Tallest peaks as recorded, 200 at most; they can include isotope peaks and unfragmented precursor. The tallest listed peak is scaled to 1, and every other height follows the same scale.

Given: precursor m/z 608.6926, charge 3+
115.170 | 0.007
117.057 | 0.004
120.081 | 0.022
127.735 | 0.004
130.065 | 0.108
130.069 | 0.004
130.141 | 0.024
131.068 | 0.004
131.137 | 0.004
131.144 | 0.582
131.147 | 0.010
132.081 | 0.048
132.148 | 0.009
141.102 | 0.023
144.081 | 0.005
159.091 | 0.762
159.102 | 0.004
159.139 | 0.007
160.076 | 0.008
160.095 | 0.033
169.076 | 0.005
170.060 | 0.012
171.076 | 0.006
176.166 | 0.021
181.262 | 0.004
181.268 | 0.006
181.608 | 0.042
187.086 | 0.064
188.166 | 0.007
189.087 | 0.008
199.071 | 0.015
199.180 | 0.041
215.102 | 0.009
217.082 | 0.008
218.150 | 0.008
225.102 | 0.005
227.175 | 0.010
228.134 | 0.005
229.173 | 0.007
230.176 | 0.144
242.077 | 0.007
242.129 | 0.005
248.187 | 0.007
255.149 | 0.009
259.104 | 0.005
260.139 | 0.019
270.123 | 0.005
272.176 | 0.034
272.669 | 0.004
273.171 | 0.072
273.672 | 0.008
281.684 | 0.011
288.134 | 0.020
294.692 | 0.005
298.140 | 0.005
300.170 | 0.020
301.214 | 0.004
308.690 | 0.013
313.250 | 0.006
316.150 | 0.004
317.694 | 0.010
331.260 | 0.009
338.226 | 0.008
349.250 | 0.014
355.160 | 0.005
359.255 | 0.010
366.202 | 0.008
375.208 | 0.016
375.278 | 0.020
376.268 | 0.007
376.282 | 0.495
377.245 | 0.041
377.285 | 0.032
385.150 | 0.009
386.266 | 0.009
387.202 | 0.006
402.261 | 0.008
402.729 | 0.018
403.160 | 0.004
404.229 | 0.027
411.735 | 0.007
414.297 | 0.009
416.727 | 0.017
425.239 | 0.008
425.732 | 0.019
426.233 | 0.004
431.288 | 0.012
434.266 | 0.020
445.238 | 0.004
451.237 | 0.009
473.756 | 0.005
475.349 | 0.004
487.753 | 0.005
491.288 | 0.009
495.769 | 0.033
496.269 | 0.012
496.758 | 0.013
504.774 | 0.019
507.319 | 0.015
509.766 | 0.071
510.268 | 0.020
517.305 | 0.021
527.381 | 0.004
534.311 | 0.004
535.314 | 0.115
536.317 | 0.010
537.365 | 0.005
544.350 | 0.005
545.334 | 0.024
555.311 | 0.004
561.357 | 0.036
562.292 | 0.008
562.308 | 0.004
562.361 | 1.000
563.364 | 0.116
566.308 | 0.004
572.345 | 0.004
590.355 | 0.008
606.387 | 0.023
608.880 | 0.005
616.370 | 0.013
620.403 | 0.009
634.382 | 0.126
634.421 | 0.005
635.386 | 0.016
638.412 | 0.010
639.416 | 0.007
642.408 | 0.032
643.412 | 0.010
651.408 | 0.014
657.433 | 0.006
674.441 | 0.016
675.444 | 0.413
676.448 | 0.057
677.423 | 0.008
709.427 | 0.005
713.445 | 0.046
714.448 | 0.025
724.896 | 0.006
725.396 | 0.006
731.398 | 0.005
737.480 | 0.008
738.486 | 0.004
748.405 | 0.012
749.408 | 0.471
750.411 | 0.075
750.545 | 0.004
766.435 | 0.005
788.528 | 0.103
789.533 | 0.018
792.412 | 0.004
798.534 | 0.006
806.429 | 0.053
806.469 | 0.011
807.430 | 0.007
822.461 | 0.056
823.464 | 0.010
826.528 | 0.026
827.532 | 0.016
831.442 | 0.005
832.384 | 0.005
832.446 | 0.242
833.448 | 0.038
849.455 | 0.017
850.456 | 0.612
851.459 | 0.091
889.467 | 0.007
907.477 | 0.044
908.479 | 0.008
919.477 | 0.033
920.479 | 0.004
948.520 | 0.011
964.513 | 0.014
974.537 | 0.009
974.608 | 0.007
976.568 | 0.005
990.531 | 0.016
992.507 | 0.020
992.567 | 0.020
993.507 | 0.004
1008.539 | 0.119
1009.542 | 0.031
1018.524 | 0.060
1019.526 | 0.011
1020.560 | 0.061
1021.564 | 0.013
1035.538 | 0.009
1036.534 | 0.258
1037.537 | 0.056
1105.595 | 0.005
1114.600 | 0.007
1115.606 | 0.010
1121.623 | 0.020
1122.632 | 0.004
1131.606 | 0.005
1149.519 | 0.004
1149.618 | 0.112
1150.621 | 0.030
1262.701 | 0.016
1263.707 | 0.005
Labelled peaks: 376.282 -> y1, 562.361 -> y2, 281.684 -> y2²⁺, 675.444 -> y3, 338.226 -> y3²⁺, 788.528 -> y4, 974.608 -> y5, 377.245 -> b1, 434.266 -> b2, 535.314 -> b3, 634.382 -> b4, 749.408 -> b5, 850.456 -> b6, 1036.534 -> b7, 1149.618 -> b8, 1262.701 -> b9, 359.255 -> y1-NH3, 544.350 -> y2-H2O, 545.334 -> y2-NH3, 273.171 -> y2-NH3²⁺, 657.433 -> y3-H2O, 517.305 -> b3-H2O, 616.370 -> b4-H2O, 731.398 -> b5-H2O, 832.446 -> b6-H2O, 1018.524 -> b7-H2O, 1131.606 -> b8-H2O, 349.250 -> a1, 507.319 -> a3, 606.387 -> a4, 822.461 -> a6, 1008.539 -> a7, 1121.623 -> a8, 189.087 -> internal DT-CO, 199.071 -> internal DT-H2O, 199.180 -> internal LI-CO, 215.102 -> internal VD, 217.082 -> internal DT, 227.175 -> internal LI, 270.123 -> internal TW-H2O, 288.134 -> internal TW, 120.081 -> imm. F, 159.091 -> imm. W, 130.141 -> tag reporter, 131.137 -> tag reporter, 131.144 -> tag reporter, 131.147 -> tag reporter, 132.148 -> tag reporter+i, 273.672 -> y2-NH3²⁺+i, 377.285 -> y1+i, 536.317 -> b3+i, 563.364 -> y2+i, 635.386 -> b4+i, 676.448 -> y3+i, 750.411 -> b5+i, 789.533 -> y4+i, 823.464 -> a6+i, 833.448 -> b6-H2O+i, 851.459 -> b6+i, 1009.542 -> a7+i, 1019.526 -> b7-H2O+i, 1037.537 -> b7+i, 1122.632 -> a8+i, 1150.621 -> b8+i, 1263.707 -> b9+i
Suggested sequence: [TMT6plex]-FGTVDTWLIWK[TMT6plex]
P(correct): 99%
Other possibilities: -
Modified residues: a TMT 6/10/11-plex tag on the N-terminus and a TMT 6/10/11-plex tag on K11
Theoretical neutral mass: 1823.0387 Da
Explained intensity: 77%
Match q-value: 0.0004
Species: Escherichia coli
Measured neutral mass: 1823.056 Da
Cleavage: one end was not made by the enzyme

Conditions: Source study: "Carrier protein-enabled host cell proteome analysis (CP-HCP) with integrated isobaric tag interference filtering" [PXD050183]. The biological source of the sample is Escherichia coli. The sample: strain: DH5-alpha; material: cell lysate digest; medium: LB broth. Proteolytic enzyme: trypsin. MS2 spectra: HCD, acquired on Orbitrap Fusion.